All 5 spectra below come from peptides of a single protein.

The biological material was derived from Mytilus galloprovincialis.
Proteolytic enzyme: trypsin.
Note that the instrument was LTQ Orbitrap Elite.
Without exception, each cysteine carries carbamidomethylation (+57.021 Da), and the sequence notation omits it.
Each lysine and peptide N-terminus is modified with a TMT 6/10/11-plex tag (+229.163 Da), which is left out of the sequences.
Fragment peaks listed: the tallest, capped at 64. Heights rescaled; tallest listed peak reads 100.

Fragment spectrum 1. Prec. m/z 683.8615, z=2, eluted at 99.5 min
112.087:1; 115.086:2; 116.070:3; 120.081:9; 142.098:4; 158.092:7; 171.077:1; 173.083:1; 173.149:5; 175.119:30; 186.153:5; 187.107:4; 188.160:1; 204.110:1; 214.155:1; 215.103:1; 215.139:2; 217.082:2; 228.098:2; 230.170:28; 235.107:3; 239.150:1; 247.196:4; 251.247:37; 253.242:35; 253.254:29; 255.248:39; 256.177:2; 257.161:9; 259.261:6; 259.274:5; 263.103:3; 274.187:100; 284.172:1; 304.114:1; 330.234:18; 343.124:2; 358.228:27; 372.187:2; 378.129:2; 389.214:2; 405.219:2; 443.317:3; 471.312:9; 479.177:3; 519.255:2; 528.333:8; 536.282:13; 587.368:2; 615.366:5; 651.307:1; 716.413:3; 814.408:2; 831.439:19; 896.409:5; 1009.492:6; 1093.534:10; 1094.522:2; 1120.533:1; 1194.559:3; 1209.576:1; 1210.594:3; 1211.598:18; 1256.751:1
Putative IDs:
#1 QLGSTDFDVR - 99%
Interpreted peaks: {"R-NH3 immonium": 112.087, "F immonium": 120.081, "y1-NH3": 158.092, "y1": 175.119, "int. DV-CO": 187.107, "int. DV": 215.103, "int. TD": 217.082, "tag ion": 230.170, "int. DF-CO": 235.107, "y2-H2O": 256.177, "y2-NH3": 257.161, "int. DF": 263.103, "y2": 274.187, "int. STD": 304.114, "a1": 330.234, "b1": 358.228, "y3-NH3": 372.187, "int. DFD": 378.129, "y3": 389.214, "a2": 443.317, "b2": 471.312, "int. TDFD": 479.177, "y4-NH3": 519.255, "b3": 528.333, "y4": 536.282, "a4": 587.368, "b4": 615.366, "y5": 651.307, "b5": 716.413, "b6-NH3": 814.408, "b6": 831.439, "y8": 896.409, "y9": 1009.492, "b8": 1093.534}

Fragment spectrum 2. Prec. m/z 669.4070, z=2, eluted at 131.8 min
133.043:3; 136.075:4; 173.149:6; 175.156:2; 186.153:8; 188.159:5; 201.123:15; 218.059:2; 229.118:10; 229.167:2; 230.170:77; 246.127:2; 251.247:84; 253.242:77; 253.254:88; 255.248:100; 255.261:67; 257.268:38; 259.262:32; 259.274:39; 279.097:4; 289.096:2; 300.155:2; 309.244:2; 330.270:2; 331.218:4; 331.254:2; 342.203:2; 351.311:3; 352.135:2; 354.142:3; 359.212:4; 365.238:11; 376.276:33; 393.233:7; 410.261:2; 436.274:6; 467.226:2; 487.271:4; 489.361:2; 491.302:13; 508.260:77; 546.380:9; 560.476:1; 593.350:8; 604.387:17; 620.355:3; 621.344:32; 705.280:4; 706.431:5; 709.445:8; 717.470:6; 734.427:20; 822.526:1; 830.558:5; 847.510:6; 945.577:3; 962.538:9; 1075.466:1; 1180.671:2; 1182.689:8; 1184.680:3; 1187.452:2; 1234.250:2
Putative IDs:
#1 YDIILDK - 98%
Interpreted peaks: {"Y immonium": 136.075, "tag ion": 230.170, "int. DII": 342.203, "a1": 365.238, "y1": 376.276, "b1": 393.233, "y2": 491.302, "b2": 508.260, "a3": 593.350, "y3": 604.387, "b3": 621.344, "a4": 706.431, "y4": 717.470, "b4": 734.427, "y5": 830.558, "b5": 847.510, "y6": 945.577, "b6": 962.538}

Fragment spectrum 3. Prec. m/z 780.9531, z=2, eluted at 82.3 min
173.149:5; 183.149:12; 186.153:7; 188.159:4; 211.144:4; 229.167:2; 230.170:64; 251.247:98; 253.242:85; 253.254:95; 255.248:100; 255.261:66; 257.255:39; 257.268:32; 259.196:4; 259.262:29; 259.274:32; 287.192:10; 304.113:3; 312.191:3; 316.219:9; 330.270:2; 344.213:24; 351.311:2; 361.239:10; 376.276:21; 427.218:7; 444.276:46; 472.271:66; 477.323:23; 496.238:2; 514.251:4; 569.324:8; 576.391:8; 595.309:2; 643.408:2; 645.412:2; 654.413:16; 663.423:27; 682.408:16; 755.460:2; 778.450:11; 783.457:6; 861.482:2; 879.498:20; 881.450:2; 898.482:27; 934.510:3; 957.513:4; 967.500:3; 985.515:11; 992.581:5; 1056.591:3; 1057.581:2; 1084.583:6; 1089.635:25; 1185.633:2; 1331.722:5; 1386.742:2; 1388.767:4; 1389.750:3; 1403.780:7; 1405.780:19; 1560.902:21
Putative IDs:
#1 GGQPITDSVTK - 99%
Interpreted peaks: {"tag ion": 230.170, "a1": 259.196, "b1": 287.192, "int. TDS": 304.113, "int. PIT": 312.191, "a2": 316.219, "b2": 344.213, "y1": 376.276, "int. PITD": 427.218, "a3": 444.276, "b3": 472.271, "y2": 477.323, "int. PITDS": 514.251, "b4": 569.324, "y3": 576.391, "y4-H2O": 645.412, "a5": 654.413, "y4": 663.423, "b5": 682.408, "a6": 755.460, "y5": 778.450, "b6": 783.457, "y6-H2O": 861.482, "y6": 879.498, "b7-NH3": 881.450, "b7": 898.482, "a8": 957.513, "b8-H2O": 967.500, "b8": 985.515, "y7": 992.581, "a9": 1056.591, "b9": 1084.583, "y8": 1089.635, "b10": 1185.633, "prec": 1560.902}

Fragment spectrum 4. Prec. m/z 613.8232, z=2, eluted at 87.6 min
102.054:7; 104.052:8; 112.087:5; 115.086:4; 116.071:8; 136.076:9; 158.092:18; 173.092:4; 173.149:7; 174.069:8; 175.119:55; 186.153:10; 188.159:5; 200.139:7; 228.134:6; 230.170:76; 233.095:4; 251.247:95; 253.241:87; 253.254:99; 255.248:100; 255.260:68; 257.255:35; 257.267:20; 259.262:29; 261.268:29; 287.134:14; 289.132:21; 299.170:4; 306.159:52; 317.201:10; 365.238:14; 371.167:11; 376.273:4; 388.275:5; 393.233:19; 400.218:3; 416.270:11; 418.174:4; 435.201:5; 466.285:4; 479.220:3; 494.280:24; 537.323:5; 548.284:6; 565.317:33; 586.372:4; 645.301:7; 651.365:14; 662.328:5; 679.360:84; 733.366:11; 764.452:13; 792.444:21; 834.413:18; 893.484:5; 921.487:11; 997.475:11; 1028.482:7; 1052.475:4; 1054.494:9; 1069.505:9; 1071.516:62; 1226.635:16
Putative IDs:
#1 YTANLEMR - 99%
Interpreted peaks: {"E immonium": 102.054, "M immonium": 104.052, "R-NH3 immonium": 112.087, "Y immonium": 136.076, "y1-NH3": 158.092, "y1": 175.119, "tag ion": 230.170, "int. TAN": 287.134, "y2-NH3": 289.132, "int. ANL": 299.170, "y2": 306.159, "a1": 365.238, "b1": 393.233, "int. TANL": 400.218, "y3-NH3": 418.174, "y3": 435.201, "a2": 466.285, "b2": 494.280, "a3": 537.323, "y4": 548.284, "b3": 565.317, "y5-NH3": 645.301, "a4": 651.365, "y5": 662.328, "b4": 679.360, "y6": 733.366, "a5": 764.452, "b5": 792.444, "y7": 834.413, "b6": 921.487, "prec": 1226.635}

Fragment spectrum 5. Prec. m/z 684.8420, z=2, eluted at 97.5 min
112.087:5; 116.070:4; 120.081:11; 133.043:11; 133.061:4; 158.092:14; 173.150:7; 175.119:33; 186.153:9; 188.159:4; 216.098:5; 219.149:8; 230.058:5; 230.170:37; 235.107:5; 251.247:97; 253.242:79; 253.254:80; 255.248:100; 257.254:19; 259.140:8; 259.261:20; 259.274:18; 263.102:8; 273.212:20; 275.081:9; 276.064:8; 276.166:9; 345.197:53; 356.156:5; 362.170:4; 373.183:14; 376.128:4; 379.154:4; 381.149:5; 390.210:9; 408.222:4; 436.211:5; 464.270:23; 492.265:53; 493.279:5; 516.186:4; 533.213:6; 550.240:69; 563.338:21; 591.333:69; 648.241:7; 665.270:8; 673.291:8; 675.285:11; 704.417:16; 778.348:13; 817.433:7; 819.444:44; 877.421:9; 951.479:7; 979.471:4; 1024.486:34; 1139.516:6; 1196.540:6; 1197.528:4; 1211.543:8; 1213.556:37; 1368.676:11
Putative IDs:
#1 DFVIDCNTR - 99%
Interpreted peaks: {"R-NH3 immonium": 112.087, "F immonium": 120.081, "C(cam) immonium": 133.043, "y1-NH3": 158.092, "y1": 175.119, "int. NT": 216.098, "tag ion": 230.170, "y2-NH3": 259.140, "int. CN": 275.081, "int. DC": 276.064, "y2": 276.166, "b1": 345.197, "y3-NH3": 373.183, "int. CNT": 376.128, "y3": 390.210, "a2": 464.270, "b2": 492.265, "y4-NH3": 533.213, "y4": 550.240, "a3": 563.338, "b3": 591.333, "y5-NH3": 648.241, "y5": 665.270, "b4": 704.417, "y6": 778.348, "b5": 819.444, "y7": 877.421, "a6": 951.479, "b6": 979.471, "y8": 1024.486, "prec": 1368.676}

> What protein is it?
Vitellogenin domain-containing protein (MGAL_10B068583, A0A8B6DJL7).